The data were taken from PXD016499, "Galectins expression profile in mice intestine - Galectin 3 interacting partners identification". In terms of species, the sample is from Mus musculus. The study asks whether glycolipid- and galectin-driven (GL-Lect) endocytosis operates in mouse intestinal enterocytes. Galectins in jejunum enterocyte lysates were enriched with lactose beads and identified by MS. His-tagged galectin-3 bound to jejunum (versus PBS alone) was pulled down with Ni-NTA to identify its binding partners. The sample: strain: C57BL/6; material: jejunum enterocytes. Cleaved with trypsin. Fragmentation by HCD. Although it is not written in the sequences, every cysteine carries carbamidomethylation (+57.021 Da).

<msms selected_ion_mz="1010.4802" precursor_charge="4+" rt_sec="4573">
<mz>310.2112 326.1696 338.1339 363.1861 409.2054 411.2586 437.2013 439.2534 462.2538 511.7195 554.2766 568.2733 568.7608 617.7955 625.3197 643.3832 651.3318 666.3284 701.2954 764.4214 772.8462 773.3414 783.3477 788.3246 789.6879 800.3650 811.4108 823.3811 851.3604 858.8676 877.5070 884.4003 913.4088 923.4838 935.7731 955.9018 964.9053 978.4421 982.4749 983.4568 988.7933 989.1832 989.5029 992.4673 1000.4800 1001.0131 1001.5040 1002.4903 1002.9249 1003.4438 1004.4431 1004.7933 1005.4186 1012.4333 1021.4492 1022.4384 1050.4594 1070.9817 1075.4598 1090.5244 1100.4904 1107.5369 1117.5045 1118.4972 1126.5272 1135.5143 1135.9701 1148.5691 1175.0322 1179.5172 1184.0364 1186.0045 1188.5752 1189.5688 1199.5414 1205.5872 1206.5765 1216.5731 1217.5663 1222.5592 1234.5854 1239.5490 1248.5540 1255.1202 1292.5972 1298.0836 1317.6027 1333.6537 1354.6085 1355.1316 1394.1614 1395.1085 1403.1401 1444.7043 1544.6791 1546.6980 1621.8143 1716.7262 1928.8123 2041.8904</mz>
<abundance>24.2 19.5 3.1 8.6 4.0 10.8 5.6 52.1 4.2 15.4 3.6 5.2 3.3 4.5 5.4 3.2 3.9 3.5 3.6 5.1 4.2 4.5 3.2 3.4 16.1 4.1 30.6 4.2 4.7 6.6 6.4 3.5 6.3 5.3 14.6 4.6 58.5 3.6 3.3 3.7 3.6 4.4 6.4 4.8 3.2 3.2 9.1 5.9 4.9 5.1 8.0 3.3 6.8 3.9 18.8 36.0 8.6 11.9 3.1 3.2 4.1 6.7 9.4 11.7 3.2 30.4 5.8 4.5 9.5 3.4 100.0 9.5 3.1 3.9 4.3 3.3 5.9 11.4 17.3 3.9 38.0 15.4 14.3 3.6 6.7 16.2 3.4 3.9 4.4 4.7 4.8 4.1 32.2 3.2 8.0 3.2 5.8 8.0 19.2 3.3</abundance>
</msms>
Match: YASICQQNGLVPIVEPEVLPDGDHDLEHCQYVSEK (99%)
Modifications: only the fixed ones
Formula: C175H268N46O60S2
Precursor error: +3.5 ppm
Share of listed intensity explained: 70%
From protein: Fructose-bisphosphate aldolase B (Aldob, Q91Y97)
Protein positions: 174-208
Precursor neutral mass: 4037.892 Da
Order not fixed by the main ion series: Y1-Q7, N8-G9, P16-E17, P20-D21, G22-D23, H24-D25, C29-Q30, S33-K35
Annotated peaks: 310.2112 (int LVP) | 326.1696 (int VEP) | 363.1861 (y3) | 439.2534 (int PIVE) | 462.2538 (y4) | 625.3197 (y5) | 651.3318 (int PEVLPD) | 772.8462 (y12^2+) | 773.3414 (y12^2+ isotope) | 789.6879 (y20^3+) | 823.3811 (a7) | 851.3604 (b7) | 858.8676 (y14^2+) | 913.4088 (y7) | 935.7731 (y24^3+) | 955.9018 (y16-H2O^2+) | 964.9053 (y16^2+) | 1005.4186 (b9-NH3) | 1012.4333 (y17-H2O^2+) | 1021.4492 (y17^2+) | 1022.4384 (b9) | 1050.4594 (y8) | 1070.9817 (y18^2+) | 1117.5045 (b10-H2O) | 1118.4972 (b10-NH3) | 1135.5143 (b10) | 1175.0322 (y20-H2O^2+) | 1179.5172 (y9) | 1184.0364 (y20^2+) | 1216.5731 (b11-H2O) | 1217.5663 (b11-NH3) | 1234.5854 (b11) | 1239.5490 (y21-H2O^2+) | 1248.5540 (y21^2+) | 1292.5972 (y10) | 1298.0836 (y22^2+) | 1354.6085 (y23^2+) | 1394.1614 (y24-H2O^2+) | 1403.1401 (y24^2+) | 1444.7043 (b13) | 1544.6791 (y12) | 1716.7262 (y14) | 1928.8123 (y16) | 2041.8904 (y17)